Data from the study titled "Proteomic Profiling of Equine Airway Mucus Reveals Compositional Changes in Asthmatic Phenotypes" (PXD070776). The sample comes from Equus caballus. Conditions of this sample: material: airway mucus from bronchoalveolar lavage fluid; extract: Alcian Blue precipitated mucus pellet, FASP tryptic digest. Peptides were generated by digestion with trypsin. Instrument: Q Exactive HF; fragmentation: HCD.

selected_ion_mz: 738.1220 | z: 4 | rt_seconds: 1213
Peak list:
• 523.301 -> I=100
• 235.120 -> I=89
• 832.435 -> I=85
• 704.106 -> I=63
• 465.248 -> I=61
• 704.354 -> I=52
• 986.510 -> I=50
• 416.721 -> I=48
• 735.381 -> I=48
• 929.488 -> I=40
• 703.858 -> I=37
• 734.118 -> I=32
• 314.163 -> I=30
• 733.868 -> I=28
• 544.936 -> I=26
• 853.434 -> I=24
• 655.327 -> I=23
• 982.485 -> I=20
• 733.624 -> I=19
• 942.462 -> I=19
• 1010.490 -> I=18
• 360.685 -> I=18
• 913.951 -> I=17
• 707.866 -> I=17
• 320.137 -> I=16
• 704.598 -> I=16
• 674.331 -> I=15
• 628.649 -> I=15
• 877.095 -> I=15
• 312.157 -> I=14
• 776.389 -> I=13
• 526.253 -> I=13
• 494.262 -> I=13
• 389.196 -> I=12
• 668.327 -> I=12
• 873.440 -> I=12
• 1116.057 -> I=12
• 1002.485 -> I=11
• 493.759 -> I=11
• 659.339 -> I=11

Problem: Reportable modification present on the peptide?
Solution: Yes, modified as follows: carbamidomethylation on C12.

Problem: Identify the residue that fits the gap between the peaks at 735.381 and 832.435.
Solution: The gap comes to 97.054. The residue that fits is proline (P), residue mass 97.053.

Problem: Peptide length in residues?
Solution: The peptide is 29 residues long.

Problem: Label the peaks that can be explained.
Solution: {"523.301": "y_5", "735.381": "y_7", "832.435": "y_8", "416.721": "y_8++", "929.488": "y_9", "465.248": "y_9++", "986.510": "y_10", "493.759": "y_10++", "659.339": "y_13++", "707.866": "y_14++", "853.434": "y_17++", "1010.490": "y_20++", "776.389": "y_23+++", "873.440": "y_26+++", "703.858": "y_28++++", "235.120": "b_2", "526.253": "b_5", "312.157": "b_6++", "360.685": "b_7++", "494.262": "b_10++", "544.936": "b_16+++", "913.951": "b_18++", "982.485": "b_19++", "655.327": "b_19+++", "674.331": "b_20+++", "314.163": "b_3-H2O", "733.624": "parent-H2O++++", "733.868": "parent-NH3++++", "389.196": "int. PPHG", "704.106": "y_28++++ M+1", "704.354": "y_28++++ M+2", "734.118": "parent-NH3++++ M+1"}

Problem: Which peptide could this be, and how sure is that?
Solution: HPPHGPPPLGPC[Carbamidomethyl]PHGPPPHGPPPDGPPPR (almost certain, 99%)